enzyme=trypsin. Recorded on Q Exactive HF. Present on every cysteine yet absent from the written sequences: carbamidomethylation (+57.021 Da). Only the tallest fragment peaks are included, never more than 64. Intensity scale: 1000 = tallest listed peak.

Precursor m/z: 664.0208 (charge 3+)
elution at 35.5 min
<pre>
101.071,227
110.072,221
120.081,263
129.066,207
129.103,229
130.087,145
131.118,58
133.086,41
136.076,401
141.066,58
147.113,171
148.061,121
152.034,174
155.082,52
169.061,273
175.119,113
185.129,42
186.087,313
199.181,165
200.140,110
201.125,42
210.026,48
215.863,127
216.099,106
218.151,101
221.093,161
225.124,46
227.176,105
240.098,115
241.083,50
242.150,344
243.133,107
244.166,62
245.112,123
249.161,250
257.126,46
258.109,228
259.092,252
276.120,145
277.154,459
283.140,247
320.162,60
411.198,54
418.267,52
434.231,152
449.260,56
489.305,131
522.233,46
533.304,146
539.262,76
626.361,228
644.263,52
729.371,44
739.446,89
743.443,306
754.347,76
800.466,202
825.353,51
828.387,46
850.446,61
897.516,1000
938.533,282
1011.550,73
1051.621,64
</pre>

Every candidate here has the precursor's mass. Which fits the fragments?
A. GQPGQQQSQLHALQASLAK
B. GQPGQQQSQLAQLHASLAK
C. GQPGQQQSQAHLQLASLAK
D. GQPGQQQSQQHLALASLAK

B = GQPGQQQSQLAQLHASLAK. In terms of matched b and y ions, the counts are 8 for A, 10 for B, 7 for C and 7 for D.

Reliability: secure
Peak identities: y1 (147.113), y2 (218.151), y4 (418.267), y5 (489.305), y6 (626.361), y7 (739.446), y9 (938.533), y10 (1051.621), b2 (186.087), b3 (283.140), y1-18 (129.103), y1-17 (130.087), y2-18 (200.140), y2-17 (201.125), b2-17 (169.061), internal QPGQ (411.198), immonium Q (101.071), immonium H (110.072)